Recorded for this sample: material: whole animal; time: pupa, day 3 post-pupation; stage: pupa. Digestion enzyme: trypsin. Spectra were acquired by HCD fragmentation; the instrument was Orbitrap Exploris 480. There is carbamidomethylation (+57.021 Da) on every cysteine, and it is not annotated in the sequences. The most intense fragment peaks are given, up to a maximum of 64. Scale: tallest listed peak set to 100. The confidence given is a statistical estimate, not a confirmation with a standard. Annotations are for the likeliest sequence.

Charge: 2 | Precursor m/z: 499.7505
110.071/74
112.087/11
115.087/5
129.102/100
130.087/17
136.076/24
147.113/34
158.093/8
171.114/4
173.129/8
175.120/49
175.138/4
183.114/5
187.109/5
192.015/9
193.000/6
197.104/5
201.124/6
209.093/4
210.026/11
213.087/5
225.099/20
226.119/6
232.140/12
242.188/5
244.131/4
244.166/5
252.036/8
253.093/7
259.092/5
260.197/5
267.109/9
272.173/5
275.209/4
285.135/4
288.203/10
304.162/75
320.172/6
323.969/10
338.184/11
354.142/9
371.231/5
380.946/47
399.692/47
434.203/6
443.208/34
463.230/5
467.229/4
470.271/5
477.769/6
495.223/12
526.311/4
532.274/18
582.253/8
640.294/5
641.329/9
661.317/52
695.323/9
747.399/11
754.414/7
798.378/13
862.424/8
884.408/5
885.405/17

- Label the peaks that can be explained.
  immonium H 110.071; immonium R-NH3 112.087; y1-NH3+ 158.093; a2+ 173.129; y1+ 175.120; b2-H2O+ 183.114; int SH-CO 197.104; b2+ 201.124; int SH 225.099; int HE 267.109; y2+ 304.162; b3-H2O+ 320.172; b3+ 338.184; int SHE 354.142; y6++ 399.692; y7-H2O++ 434.203; y7++ 443.208; b4+ 467.229; int HELD 495.223; y4+ 532.274; y5+ 661.317; y6+ 798.378; y7+ 885.405

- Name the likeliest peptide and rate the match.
  ISHELDER, 0.99

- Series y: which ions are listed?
  y1, y2, y4, y5, y6 and y7.

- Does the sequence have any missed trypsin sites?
  Zero.

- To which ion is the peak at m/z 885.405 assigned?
  The peak at m/z 885.405 is the ion y7+, which here means the last 7 residues (SHELDER), charge 1+.